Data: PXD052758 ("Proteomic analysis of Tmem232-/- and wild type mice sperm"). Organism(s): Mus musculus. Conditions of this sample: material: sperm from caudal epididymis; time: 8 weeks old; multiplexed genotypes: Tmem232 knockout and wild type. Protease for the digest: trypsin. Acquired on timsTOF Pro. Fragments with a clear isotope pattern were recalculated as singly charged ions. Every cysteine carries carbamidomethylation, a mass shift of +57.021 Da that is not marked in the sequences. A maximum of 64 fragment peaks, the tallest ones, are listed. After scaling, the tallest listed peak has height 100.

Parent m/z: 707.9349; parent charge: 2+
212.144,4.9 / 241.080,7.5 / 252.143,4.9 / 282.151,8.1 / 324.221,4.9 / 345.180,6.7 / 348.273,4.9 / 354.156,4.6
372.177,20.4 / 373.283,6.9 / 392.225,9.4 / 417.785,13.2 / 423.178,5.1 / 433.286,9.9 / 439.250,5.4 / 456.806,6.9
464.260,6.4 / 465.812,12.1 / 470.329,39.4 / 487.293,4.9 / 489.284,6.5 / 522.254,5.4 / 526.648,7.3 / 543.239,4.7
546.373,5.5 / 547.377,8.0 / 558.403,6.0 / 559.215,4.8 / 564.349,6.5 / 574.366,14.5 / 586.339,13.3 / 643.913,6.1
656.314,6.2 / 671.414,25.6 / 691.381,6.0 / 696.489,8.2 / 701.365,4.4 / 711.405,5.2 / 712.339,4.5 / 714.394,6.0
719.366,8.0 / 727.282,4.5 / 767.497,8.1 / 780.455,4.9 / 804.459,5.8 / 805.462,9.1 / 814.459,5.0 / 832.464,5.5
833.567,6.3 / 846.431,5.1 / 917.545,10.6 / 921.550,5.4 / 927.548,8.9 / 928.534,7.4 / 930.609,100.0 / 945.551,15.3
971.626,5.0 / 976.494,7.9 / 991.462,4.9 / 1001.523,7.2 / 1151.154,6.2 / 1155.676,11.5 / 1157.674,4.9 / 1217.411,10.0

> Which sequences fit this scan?
EELLPHLLPLLK
Certainty: almost certain
Runners-up: none found

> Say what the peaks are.
- y8, 930.609
- y4, 470.329
- b3, 372.177
- b8, 945.551
- y8²⁺, 465.812
- b10, 1155.676
- a8, 917.545
- b8-H2O, 927.548
- y6, 696.489
- b6, 719.366
- b2-H2O, 241.080
- y3, 373.283
- b8-H2O²⁺, 464.260
- y7, 833.567
- a6, 691.381
- a7, 804.459
- b7, 832.464
- b7-H2O, 814.459
- b6-H2O, 701.365

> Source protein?
Transportin-2 (Tnpo2, Q99LG2), residues 389 to 400.